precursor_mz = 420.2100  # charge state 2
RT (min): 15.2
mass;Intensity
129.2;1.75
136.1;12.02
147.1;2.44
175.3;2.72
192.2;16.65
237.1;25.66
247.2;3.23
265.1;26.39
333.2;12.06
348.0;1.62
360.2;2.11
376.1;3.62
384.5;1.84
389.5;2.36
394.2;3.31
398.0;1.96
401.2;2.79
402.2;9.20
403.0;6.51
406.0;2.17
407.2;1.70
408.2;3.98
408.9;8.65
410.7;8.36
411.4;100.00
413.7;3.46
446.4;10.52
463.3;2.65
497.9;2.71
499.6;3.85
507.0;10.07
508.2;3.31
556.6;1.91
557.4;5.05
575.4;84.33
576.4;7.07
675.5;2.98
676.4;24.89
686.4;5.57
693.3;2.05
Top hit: YTELGEK
Probability: 0.99
Alternatives: n/a
Share of listed intensity explained: 73%
Cleavages seen: 5 of 6
Stretches of unproven order: G5-E6
What each peak is: 129.2: y1-18; 147.1: y1; 237.1: a2; 247.2: b2-18; 265.1: b2; 333.2: y3; 376.1: b3-18; 394.2: b3; 411.4: precursor-18(2+); 446.4: y4; 557.4: y5-18; 575.4: y5; 576.4: y5+i; 675.5: b6-18; 676.4: y6; 693.3: b6

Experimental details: Organism(s): Magallana gigas. The sample: material: gill mitochondria. Digestion of the proteins employed trypsin. MS/MS fragmentation: CID. MS2 resolution: low (0.5 m/z tolerance).